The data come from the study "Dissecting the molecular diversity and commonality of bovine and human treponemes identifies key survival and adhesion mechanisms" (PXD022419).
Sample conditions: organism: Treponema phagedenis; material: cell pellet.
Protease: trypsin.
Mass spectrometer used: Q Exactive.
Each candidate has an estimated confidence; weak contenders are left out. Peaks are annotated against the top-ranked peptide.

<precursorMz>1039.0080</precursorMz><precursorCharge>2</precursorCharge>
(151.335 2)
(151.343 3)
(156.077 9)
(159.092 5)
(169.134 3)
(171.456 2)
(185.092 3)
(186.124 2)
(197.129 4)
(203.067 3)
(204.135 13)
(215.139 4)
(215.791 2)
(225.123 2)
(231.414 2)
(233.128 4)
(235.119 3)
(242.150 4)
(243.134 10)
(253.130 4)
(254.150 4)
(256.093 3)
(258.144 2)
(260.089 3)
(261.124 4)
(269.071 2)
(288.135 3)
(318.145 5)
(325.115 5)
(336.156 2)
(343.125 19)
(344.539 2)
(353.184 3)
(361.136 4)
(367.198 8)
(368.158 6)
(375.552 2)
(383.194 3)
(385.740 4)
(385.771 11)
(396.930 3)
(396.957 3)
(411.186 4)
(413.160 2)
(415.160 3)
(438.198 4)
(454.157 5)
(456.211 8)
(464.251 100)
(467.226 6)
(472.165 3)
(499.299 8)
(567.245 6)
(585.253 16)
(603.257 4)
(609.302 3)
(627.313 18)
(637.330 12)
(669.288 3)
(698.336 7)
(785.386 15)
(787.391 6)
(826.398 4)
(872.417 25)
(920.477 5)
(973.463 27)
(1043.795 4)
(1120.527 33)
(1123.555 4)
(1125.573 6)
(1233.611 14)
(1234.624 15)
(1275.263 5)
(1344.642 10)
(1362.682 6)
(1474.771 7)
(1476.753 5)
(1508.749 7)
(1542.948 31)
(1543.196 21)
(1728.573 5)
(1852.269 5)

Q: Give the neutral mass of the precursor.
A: In daltons, 2076.001, from (m/z − 1.00728) × 2.

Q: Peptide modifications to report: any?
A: Yes. To report: deamidation on N2.

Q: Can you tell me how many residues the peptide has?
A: 19 residues.

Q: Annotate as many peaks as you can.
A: y2 204.14, y3 367.20, y4 464.25, y5 627.31, y7 785.39, y8 872.42, y9 973.46, y10 1120.53, y11 1233.61, y13 1474.77, b2 203.07, b3 260.09, b4 361.14, b6 603.26, y2-H2O 186.12, y12-NH3 1344.64, b4-H2O 343.13, b5-H2O 456.21, b6-H2O 585.25, b7-H2O 698.34, b8-H2O 826.40, internal-TL-H2O 197.13, internal-TL 215.14, internal-LE-H2O 225.12, internal-YP-CO 233.13, internal-LQ 242.15, internal-LE 243.13, internal-YP 261.12, internal-PYG 318.15, internal-FTS 336.16, y11 13C 1234.62

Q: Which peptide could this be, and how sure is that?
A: {"SN(deam)GTLELQLFTSGTYPYGK": 0.98}